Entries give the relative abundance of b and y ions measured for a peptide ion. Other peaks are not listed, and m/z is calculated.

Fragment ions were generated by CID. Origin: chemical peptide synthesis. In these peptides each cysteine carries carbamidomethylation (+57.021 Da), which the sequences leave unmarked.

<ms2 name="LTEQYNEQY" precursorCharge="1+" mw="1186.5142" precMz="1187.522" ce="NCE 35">
<mz>344.18 439.18 472.24 553.23 635.30 716.29 749.35 844.35 878.39 973.39 1006.45 1074.44</mz>
<rel>0.6 1.2 6.9 6.4 23.1 19.1 25.4 27.9 64.4 14.2 100.0 1.2</rel>
<assignment>"b3" "y3" "b4" "y4" "b5" "y5" "b6" "y6" "b7" "y7" "b8" "y8"</assignment>
</ms2>

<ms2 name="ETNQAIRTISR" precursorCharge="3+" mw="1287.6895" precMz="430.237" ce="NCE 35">
<mz>175.12 188.12 231.10 238.65 262.15 316.70 345.14 373.24 375.24 407.21 408.76 472.79 473.20 476.28 529.81 544.24 557.80 580.33 632.38 657.32 813.42 914.47</mz>
<rel>1.8 0.6 1.0 0.9 43.6 93.2 1.2 54.6 7.0 8.6 100.0 15.2 15.2 11.5 11.6 0.8 0.1 1.1 0.7 0.4 0.1 0.1</rel>
<assignment>"y1" "y3²⁺" "b2" "y4²⁺" "y2" "y5²⁺" "b3" "y6²⁺" "y3" "b7²⁺" "y7²⁺" "y8²⁺" "b4" "y4" "y9²⁺" "b5" "b10²⁺" "y10²⁺" "y5" "b6" "b7" "b8"</assignment>
</ms2>

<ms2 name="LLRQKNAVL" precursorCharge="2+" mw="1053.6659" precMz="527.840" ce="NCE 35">
<mz>227.18 231.17 256.17 302.21 320.22 336.71 377.24 383.28 412.76 414.76 416.25 462.29 471.30 511.34 544.35 639.43 672.40 753.47 824.51 828.51 923.58 941.59</mz>
<rel>3.5 2.7 0.1 0.4 0.9 0.1 6.3 6.7 17.5 2.4 0.3 100.0 10.6 4.6 0.6 11.5 0.8 5.3 6.3 1.9 0.7 0.1</rel>
<assignment>"b2" "y2" "b4²⁺" "y3" "b5²⁺" "y6²⁺" "b6²⁺" "b3" "b7²⁺" "y7²⁺" "y4" "b8²⁺" "y8²⁺" "b4" "y5" "b5" "y6" "b6" "b7" "y7" "b8" "y8"</assignment>
</ms2>

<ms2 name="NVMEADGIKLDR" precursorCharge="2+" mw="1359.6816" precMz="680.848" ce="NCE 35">
<mz>214.12 290.15 345.16 351.22 403.23 408.73 444.25 474.20 508.77 531.32 536.28 545.24 574.29 623.83 644.41 660.27 701.43 717.29 816.46 830.37 887.49 958.47 1016.54 1071.55 1147.58 1186.58 1246.65</mz>
<rel>6.2 4.1 9.6 1.6 11.6 1.4 5.0 7.1 7.1 23.9 0.8 4.2 100.0 14.5 6.9 12.7 57.5 2.1 23.4 8.1 41.9 1.1 39.1 4.5 50.9 16.5 0.6</rel>
<assignment>"b2" "y2" "b3" "y6²⁺" "y3" "y7²⁺" "y8²⁺" "b4" "y9²⁺" "y4" "b10²⁺" "b5" "y10²⁺" "y11²⁺" "y5" "b6" "y6" "b7" "y7" "b8" "y8" "b9" "y9" "b10" "y10" "b11" "y11"</assignment>
</ms2>

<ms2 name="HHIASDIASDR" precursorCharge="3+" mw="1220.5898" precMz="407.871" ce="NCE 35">
<mz>138.07 175.12 189.09 224.61 230.13 273.64 275.13 281.15 290.15 331.16 338.67 377.18 382.18 387.70 388.21 417.70 448.22 459.25 466.73 474.24 524.25 546.28 561.30 661.31 676.33 763.36 774.39 834.40 845.43</mz>
<rel>0.1 2.5 0.3 6.1 5.0 3.4 2.1 11.9 4.5 42.7 2.1 45.3 6.4 50.3 39.3 0.3 100.0 7.8 2.5 0.8 1.1 3.6 8.3 40.7 2.1 2.6 5.7 0.2 0.2</rel>
<assignment>"b2²⁺" "y1" "y3²⁺" "y4²⁺" "b4²⁺" "b5²⁺" "b2" "y5²⁺" "y2" "b6²⁺" "y6²⁺" "y3" "y7²⁺" "b7²⁺" "b3" "y8²⁺" "y4" "b4" "b9²⁺" "y9²⁺" "b10²⁺" "b5" "y5" "b6" "y6" "y7" "b7" "y8" "b8"</assignment>
</ms2>

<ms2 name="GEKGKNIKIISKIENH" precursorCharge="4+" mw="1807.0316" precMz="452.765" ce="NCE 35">
<mz>156.08 158.09 167.43 187.07 200.08 205.45 214.12 243.13 243.14 250.65 256.63 270.12 280.82 285.84 307.67 315.17 318.52 320.67 361.22 361.23 364.19 364.21 372.19 390.24 398.91 399.16 420.73 428.26 432.94 477.27 484.80 500.28 512.25 513.65 551.66 584.86 597.86 614.33 640.34 648.90 654.89 705.45 718.93 727.37 727.41 747.44 769.97 811.49 840.46 855.50 876.01 953.54 968.59 1081.64 1081.67 1168.70 1194.72</mz>
<rel>26.4 0.3 0.2 10.5 7.3 0.2 0.7 2.9 2.9 1.3 41.6 17.4 1.1 0.6 3.2 3.2 1.7 6.5 7.2 7.2 20.5 20.5 5.4 5.2 40.0 40.0 32.9 32.5 83.8 41.2 23.6 15.9 56.9 27.4 21.7 51.2 11.0 6.4 16.7 100.0 7.3 7.1 0.9 30.0 30.0 8.7 1.2 0.1 6.5 4.0 0.4 2.6 3.1 3.9 3.9 1.1 0.1</rel>
<assignment>"y1" "b3²⁺" "b5³⁺" "b2" "y3²⁺" "b6³⁺" "y5³⁺" "y6³⁺" "b7³⁺" "b5²⁺" "y4²⁺" "y2" "y7³⁺" "b8³⁺" "b6²⁺" "b3" "y8³⁺" "y5²⁺" "y9³⁺" "b10³⁺" "y6²⁺" "b7²⁺" "b4" "b11³⁺" "y10³⁺" "y3" "y7²⁺" "b8²⁺" "b12³⁺" "y8²⁺" "b9²⁺" "b5" "y4" "b14³⁺" "b15³⁺" "b11²⁺" "y10²⁺" "b6" "y5" "b12²⁺" "y11²⁺" "b13²⁺" "y12²⁺" "y6" "b7" "y13²⁺" "b14²⁺" "y14²⁺" "y7" "b8" "y15²⁺" "y8" "b9" "y9" "b10" "b11" "y10"</assignment>
</ms2>

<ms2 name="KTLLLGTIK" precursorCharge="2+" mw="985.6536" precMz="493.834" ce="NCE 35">
<mz>147.11 228.66 230.15 260.20 285.20 343.23 361.24 364.24 379.26 418.27 420.78 456.32 531.35 569.40 626.42 644.43 727.47 757.52 840.56 858.57</mz>
<rel>4.7 0.5 5.1 4.9 0.3 2.9 2.6 1.5 1.4 23.8 2.6 8.9 22.8 11.8 3.4 21.3 6.9 47.9 37.2 100.0</rel>
<assignment>"y1" "b4²⁺" "b2" "y2" "b5²⁺" "b3" "y3" "b7²⁺" "y7²⁺" "y4" "b8²⁺" "b4" "y5" "b5" "b6" "y6" "b7" "y7" "b8" "y8"</assignment>
</ms2>

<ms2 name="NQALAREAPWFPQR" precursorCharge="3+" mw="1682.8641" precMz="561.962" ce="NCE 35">
<mz>175.12 200.62 243.11 274.15 303.18 314.15 327.69 367.19 392.21 400.23 415.72 427.23 427.73 451.24 476.25 498.27 515.76 547.30 569.29 593.81 629.33 642.83 654.37 685.87 691.35 721.39 733.38 755.38 783.41 785.42 830.43 854.45 901.47 951.50 1030.51 1137.58 1284.65</mz>
<rel>0.5 0.9 15.0 1.6 0.9 7.5 2.2 0.2 6.0 19.6 53.5 3.0 29.9 2.8 6.1 2.9 0.7 13.3 1.6 3.9 20.4 13.5 1.4 28.8 0.6 100.0 9.6 2.2 2.0 1.0 36.1 23.6 0.8 0.2 0.4 1.0 0.3</rel>
<assignment>"y1" "y3²⁺" "b2" "y4²⁺" "y2" "b3" "b6²⁺" "y5²⁺" "b7²⁺" "y3" "y6²⁺" "b4" "b8²⁺" "y7²⁺" "b9²⁺" "b5" "y8²⁺" "y4" "b10²⁺" "y9²⁺" "y10²⁺" "b11²⁺" "b6" "y11²⁺" "b12²⁺" "y12²⁺" "y5" "b13²⁺" "b7" "y13²⁺" "y6" "b8" "y7" "b9" "y8" "b10" "b11"</assignment>
</ms2>

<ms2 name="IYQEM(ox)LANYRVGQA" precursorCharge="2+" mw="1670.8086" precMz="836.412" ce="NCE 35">
<mz>275.14 277.15 374.20 404.21 405.21 496.27 530.30 534.26 634.31 649.81 681.29 693.37 698.34 699.35 727.86 779.87 791.89 794.38 807.41 865.41 878.45 979.46 991.53 1138.57 1142.52 1267.61 1298.62 1395.67 1397.69 1454.71 1558.73 1582.77</mz>
<rel>3.4 2.0 15.6 0.4 6.5 0.2 83.1 4.1 1.7 8.0 13.2 52.5 29.2 14.9 4.9 10.1 100.0 23.3 57.0 26.1 53.3 25.0 26.2 15.7 45.9 18.5 48.4 3.7 29.5 9.9 0.2 0.1</rel>
<assignment>"y3" "b2" "y4" "y7²⁺" "b3" "y9²⁺" "y5" "b4" "y11²⁺" "b10²⁺" "b5" "y6" "y12²⁺" "b11²⁺" "b12²⁺" "y13²⁺" "b13²⁺" "b6" "y7" "b7" "y8" "b8" "y9" "y10" "b9" "y11" "b10" "y12" "b11" "b12" "y13" "b13"</assignment>
</ms2>